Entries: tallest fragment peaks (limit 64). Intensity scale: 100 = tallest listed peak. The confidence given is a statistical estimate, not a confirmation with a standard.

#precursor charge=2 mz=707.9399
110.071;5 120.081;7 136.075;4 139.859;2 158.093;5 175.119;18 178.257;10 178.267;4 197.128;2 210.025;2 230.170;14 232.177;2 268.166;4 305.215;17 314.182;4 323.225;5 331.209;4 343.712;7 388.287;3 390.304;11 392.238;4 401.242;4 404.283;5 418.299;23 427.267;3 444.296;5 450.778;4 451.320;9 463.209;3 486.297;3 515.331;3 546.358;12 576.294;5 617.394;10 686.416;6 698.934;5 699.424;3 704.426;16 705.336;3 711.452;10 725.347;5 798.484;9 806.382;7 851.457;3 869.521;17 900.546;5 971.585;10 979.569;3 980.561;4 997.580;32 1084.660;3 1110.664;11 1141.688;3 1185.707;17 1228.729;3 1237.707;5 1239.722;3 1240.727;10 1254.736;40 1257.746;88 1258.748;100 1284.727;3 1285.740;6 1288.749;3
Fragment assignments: 175.119 -> y1 +R, 331.209 -> y3 +GV, 444.296 -> y4 +L, 515.331 -> y5 +A, 711.452 -> y7 +PV, 798.484 -> y8 +S, 869.521 -> y9 +A, 997.580 -> y10 +Q, 418.299 -> b1 +[TMTpro]-L, 546.358 -> b2 +Q, 617.394 -> b3 +A, 704.426 -> b4 +S, 900.546 -> b6 +PV, 971.585 -> b7 +A, 1084.660 -> b8 +L, 1141.688 -> b9 +G, 158.093 -> y1-NH3, 314.182 -> y3-NH3, 427.267 -> y4-NH3, 979.569 -> y10-H2O, 980.561 -> y10-NH3, 686.416 -> b4-H2O, 390.304 -> a1, 698.934 -> p-H2O 2+, 699.424 -> p-NH3 2+, 268.166 -> internal-PVA, 305.215 -> cleaved tag
Candidates, best first:
1) [TMTpro]-LQASPVALGVR, 0.99
Molecular formula: C57[13C]7H112N16[15N]2O17
Calculated mass: 1413.8628 Da
Cleavages seen: 9 of 10
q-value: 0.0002
Protein's organism: Mus musculus
Neutral mass: 1413.865 Da

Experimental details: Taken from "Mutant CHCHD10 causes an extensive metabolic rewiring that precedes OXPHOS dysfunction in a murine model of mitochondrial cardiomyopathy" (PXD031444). This one is from Mus musculus. Experimental condition: material: heart. Proteins were proteolysed with trypsin. Acquired on Orbitrap Fusion Lumos with HCD.